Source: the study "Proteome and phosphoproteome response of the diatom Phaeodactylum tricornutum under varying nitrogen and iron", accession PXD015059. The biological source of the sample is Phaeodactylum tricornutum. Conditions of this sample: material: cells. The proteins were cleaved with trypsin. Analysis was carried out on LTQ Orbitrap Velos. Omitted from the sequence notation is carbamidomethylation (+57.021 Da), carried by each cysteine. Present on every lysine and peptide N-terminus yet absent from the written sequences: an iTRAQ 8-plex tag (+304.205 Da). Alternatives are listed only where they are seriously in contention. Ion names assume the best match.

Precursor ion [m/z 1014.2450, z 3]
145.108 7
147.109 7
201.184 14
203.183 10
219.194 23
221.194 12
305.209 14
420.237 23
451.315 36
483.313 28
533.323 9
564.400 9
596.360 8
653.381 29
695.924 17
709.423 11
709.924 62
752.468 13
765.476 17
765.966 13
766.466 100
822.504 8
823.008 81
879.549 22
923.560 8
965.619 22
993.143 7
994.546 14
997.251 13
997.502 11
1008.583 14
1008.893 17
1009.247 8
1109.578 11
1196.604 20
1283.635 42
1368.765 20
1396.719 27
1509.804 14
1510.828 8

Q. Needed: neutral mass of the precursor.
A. 3039.713 Da; that is (m/z − 1.00728) times 3.

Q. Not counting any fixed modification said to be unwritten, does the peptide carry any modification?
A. No, nothing to report.

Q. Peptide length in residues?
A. 19 residues in total.

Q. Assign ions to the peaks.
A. [(451.32, "y1+"), (564.40, "y2+"), (765.48, "y4+"), (994.55, "y6+"), (1109.58, "y7+"), (1196.60, "y8+"), (1283.64, "y9+"), (1396.72, "y10+"), (1509.80, "y11+"), (420.24, "b1+"), (533.32, "b2+"), (965.62, "b3+"), (483.31, "b3++"), (596.36, "b5++"), (653.38, "b6++"), (709.92, "b7++"), (766.47, "b8++"), (823.01, "b9++"), (879.55, "b10++"), (305.21, "cleaved tag")]

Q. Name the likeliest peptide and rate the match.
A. DLKPENLLLLSSDNDSNIK
Confidence: 99%